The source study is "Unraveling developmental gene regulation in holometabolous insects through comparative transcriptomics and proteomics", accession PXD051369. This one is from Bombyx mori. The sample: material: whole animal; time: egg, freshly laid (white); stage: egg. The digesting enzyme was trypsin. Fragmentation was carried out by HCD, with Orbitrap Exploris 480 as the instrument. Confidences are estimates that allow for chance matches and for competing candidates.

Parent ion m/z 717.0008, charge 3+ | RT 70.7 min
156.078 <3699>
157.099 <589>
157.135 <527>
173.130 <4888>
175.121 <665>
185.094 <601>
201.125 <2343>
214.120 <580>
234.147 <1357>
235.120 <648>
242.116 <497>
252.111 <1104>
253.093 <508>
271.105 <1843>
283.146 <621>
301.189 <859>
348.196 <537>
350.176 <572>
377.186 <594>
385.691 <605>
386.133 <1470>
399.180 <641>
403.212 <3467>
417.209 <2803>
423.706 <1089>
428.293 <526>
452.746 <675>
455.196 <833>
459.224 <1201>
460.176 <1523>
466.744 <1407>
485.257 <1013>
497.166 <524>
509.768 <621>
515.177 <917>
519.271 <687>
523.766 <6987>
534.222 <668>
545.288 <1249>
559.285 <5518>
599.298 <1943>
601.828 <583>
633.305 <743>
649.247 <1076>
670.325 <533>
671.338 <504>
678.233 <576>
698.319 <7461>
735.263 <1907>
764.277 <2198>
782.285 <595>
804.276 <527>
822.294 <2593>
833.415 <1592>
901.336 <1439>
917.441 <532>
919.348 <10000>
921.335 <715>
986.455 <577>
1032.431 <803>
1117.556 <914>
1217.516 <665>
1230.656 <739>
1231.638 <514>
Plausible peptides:
1. SLFHNPHVNALPSGYEDDH: 99%
Mods: none; Formula: C95H133N27O31; Calculated mass: 2147.9661 Da; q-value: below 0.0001; From protein: Cytochrome c oxidase subunit (A9XIJ9); Observed mass: 2147.981 Da
Annotation:
156.08 y1
157.10 int. PS-CO
173.13 a2
185.09 int. PS
201.13 b2
214.12 int. VN
235.12 int. PH
242.12 int. PSG
252.11 int. HN
253.09 y2-H2O
271.11 y2
348.20 b3
386.13 y3
399.18 int. FHN
417.21 b7++
460.18 y8++
466.74 b8++
485.26 b4
497.17 y4-H2O
515.18 y4
519.27 int. PHVNA
523.77 b9++
534.22 int. PSGYE
559.29 b10++
599.30 b5
649.25 int. PSGYED
735.26 y6
822.29 y7
833.42 b7
901.34 y8-H2O
919.35 y8
1032.43 y9
1117.56 b10
1217.52 y11
1230.66 b11